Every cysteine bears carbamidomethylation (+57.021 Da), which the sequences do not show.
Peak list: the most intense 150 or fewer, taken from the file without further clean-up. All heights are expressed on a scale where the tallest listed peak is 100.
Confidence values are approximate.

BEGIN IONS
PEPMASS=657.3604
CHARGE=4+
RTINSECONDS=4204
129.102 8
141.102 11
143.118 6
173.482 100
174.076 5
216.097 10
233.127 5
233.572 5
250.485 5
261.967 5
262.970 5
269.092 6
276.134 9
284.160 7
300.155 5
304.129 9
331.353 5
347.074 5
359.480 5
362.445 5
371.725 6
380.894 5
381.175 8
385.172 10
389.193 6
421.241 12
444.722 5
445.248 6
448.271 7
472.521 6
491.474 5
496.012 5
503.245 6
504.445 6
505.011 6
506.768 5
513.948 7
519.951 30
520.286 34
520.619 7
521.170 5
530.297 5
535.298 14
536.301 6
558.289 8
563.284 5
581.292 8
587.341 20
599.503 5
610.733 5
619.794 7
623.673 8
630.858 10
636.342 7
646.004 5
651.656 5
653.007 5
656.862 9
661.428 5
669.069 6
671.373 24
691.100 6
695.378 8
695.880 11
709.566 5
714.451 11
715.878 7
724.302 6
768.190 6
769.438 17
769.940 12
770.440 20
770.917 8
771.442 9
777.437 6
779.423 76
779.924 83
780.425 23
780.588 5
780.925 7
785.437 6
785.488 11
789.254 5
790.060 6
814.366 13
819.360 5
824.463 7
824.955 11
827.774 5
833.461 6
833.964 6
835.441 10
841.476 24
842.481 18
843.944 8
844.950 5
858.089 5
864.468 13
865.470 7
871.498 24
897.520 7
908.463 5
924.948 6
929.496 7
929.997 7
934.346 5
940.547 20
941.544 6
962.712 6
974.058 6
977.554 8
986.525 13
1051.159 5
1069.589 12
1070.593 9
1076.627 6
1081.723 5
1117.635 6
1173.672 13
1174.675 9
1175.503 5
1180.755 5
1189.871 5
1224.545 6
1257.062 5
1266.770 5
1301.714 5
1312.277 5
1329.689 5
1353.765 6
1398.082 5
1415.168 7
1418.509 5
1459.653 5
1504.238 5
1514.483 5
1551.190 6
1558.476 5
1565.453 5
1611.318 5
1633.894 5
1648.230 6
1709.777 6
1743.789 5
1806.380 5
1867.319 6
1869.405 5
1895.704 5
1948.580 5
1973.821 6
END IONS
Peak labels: y5 at 535.298 | y8 at 777.437 | y9 at 864.468 | y10 at 977.554 | y11 at 1076.627 | y12 at 1173.672 | y12²⁺ at 587.341 | y13²⁺ at 630.858 | y14²⁺ at 695.378 | y16²⁺ at 779.423 | y16³⁺ at 519.951 | y17²⁺ at 843.944 | b5 at 558.289 | b6 at 671.373 | b7 at 770.440 | b8 at 841.476 | b8²⁺ at 421.241 | b9 at 940.547 | b10 at 1069.589 | y1-H2O at 129.102 | y11-NH3²⁺ at 530.297 | y16-NH3²⁺ at 770.917 | internal SPV at 284.160 | internal AVE at 300.155 | internal PAES at 385.172 | internal PGPH at 389.193 | internal PAESPV at 581.292 | y16³⁺ isotope at 520.286 | y16³⁺ 2nd isotope at 520.619 | y5 isotope at 536.301 | y14²⁺ isotope at 695.880 | b7 isotope at 771.442 | y16²⁺ isotope at 779.924 | y16²⁺ 2nd isotope at 780.425 | y16²⁺ 3rd isotope at 780.925 | b8 isotope at 842.481 | y9 isotope at 865.470 | b9 isotope at 941.544 | b10 isotope at 1070.593 | y12 isotope at 1174.675
Candidate peptides:
* KSDVQLVAVEPAESPVLSGGKPGPHK (confidence 0.99)
PTMs: none; Theoretical neutral mass: 2625.4126 Da; Backbone bonds with an ion: 14 of 25; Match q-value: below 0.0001; Stretches of unproven order: K1-Q5, P11-A12, G19-K21, P22-K26

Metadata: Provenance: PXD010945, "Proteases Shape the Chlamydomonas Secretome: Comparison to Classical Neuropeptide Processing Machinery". The material is from Chlamydomonas reinhardtii. The sample: material: soluble secretome of mating gametes; extract: SDS-PAGE gel slice, tryptic digest. Cleaved with trypsin. Fragmentation by HCD; spectra measured on Orbitrap Fusion.